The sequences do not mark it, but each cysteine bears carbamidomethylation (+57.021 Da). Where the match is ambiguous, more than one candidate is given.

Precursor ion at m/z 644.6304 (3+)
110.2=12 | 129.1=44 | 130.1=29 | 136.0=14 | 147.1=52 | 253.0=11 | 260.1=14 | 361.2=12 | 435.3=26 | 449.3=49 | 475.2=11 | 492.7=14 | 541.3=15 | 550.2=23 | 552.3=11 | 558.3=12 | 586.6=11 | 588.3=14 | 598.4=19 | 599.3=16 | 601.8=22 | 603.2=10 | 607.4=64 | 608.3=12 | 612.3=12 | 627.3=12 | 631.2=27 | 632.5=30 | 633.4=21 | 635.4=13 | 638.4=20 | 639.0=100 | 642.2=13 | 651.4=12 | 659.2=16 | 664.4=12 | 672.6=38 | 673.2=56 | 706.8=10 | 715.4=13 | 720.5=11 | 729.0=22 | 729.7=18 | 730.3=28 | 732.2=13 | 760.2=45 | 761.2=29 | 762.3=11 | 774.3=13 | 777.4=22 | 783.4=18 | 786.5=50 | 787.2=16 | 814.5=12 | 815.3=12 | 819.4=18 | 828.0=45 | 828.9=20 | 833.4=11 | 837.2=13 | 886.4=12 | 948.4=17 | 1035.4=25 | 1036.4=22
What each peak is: 129.1 [y1-H2O] | 147.1 [y1] | 260.1 [y2] | 361.2 [y3] | 449.3 [b7^2] | 475.2 [y4] | 492.7 [b8^2] | 541.3 [b9-H2O^2] | 550.2 [b9^2] | 586.6 [y10^2] | 588.3 [y5] | 598.4 [b10-H2O^2] | 601.8 [y15^3] | 607.4 [b10^2] | 631.2 [b5] | 651.4 [y11^2] | 673.2 [b11^2] | 720.5 [b12-H2O^2] | 760.2 [b6] | 777.4 [b13-H2O^2] | 786.5 [b13^2] | 828.0 [b14-H2O^2] | 833.4 [y7] | 948.4 [y8] | 1035.4 [y9]
Putative peptide: ERSEEEHSDNMLNTIK
Probability: 98%
Mods: none; Elemental formula: C77H126N24O32S; Calculated mass: 1930.8691 Da; Share of listed intensity explained: 48%; Cleavages seen: 12 of 15; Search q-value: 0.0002; Protein: Transcription factor Adf-1 (Adf1, P05552); Protein positions: 191-206; Observed mass: 1930.869 Da; Stretches of unproven order: R2-E5

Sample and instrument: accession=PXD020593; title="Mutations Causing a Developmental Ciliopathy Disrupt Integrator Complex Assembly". Species in the dataset: Drosophila melanogaster and Homo sapiens. Proteins were subjected to digestion with trypsin. The mass spectrometer was Orbitrap Fusion. Fragment m/z values are accurate only to about 0.5.